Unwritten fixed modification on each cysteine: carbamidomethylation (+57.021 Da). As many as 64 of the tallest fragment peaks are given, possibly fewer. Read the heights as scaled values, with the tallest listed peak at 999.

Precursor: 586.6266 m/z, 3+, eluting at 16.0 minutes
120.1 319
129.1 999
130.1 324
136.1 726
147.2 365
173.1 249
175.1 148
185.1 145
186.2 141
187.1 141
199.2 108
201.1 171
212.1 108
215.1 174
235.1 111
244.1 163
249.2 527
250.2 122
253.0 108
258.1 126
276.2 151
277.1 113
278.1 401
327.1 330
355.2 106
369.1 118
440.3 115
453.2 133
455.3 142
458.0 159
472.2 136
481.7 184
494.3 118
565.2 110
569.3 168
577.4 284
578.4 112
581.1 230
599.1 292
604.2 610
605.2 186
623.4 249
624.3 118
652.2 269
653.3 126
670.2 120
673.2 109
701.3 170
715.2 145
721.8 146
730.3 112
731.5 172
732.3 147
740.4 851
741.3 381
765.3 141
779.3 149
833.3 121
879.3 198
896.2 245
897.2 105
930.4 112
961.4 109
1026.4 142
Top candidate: SLDHQAINFKPNDMK
Probability correct: 99%
Close rivals: nothing close
Mods: none; Calculated mass: 1756.8567 Da; Precursor error: +0.7 ppm; Intensity explained: 37%; Cleavages seen: 10 of 14; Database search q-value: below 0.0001; Protein's organism: Drosophila melanogaster; Measured neutral mass: 1756.858 Da
Fragment assignments:
120.1 319 (imm. F)
129.1 999 (y1-H2O)
130.1 324 (unassigned)
136.1 726 (unassigned)
147.2 365 (y1)
173.1 249 (unassigned)
175.1 148 (unassigned)
185.1 145 (unassigned)
186.2 141 (unassigned)
187.1 141 (unassigned)
199.2 108 (unassigned)
201.1 171 (b2)
212.1 108 (unassigned)
215.1 174 (unassigned)
235.1 111 (unassigned)
244.1 163 (unassigned)
249.2 527 (unassigned)
250.2 122 (unassigned)
253.0 108 (unassigned)
258.1 126 (unassigned)
276.2 151 (unassigned)
277.1 113 (unassigned)
278.1 401 (y2)
327.1 330 (b6++)
355.2 106 (unassigned)
369.1 118 (unassigned)
440.3 115 (y7++ or b8++)
453.2 133 (b4)
455.3 142 (unassigned)
458.0 159 (unassigned)
472.2 136 (unassigned)
481.7 184 (unassigned)
494.3 118 (unassigned)
565.2 110 (unassigned)
569.3 168 (unassigned)
577.4 284 (unassigned)
578.4 112 (unassigned)
581.1 230 (b5)
599.1 292 (unassigned)
604.2 610 (y5)
605.2 186 (y5 iso1)
623.4 249 (unassigned)
624.3 118 (unassigned)
652.2 269 (b6)
653.3 126 (unassigned)
670.2 120 (unassigned)
673.2 109 (unassigned)
701.3 170 (unassigned)
715.2 145 (y6-NH3)
721.8 146 (y12++)
730.3 112 (unassigned)
731.5 172 (unassigned)
732.3 147 (y6)
740.4 851 (unassigned)
741.3 381 (unassigned)
765.3 141 (b7)
779.3 149 (y13++)
833.3 121 (unassigned)
879.3 198 (b8 or y7)
896.2 245 (unassigned)
897.2 105 (unassigned)
930.4 112 (unassigned)
961.4 109 (unassigned)
1026.4 142 (b9)

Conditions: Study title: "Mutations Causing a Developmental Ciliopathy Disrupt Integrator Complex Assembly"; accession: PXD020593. Organisms in this study: Drosophila melanogaster and Homo sapiens. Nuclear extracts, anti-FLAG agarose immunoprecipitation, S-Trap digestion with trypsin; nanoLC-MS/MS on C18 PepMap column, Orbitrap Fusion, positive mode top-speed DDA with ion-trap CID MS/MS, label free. Experimental condition: strain: S2. Protease: trypsin. Tandem mass spectra were obtained on Orbitrap Fusion. The fragment scans are low resolution (about ±0.5 m/z).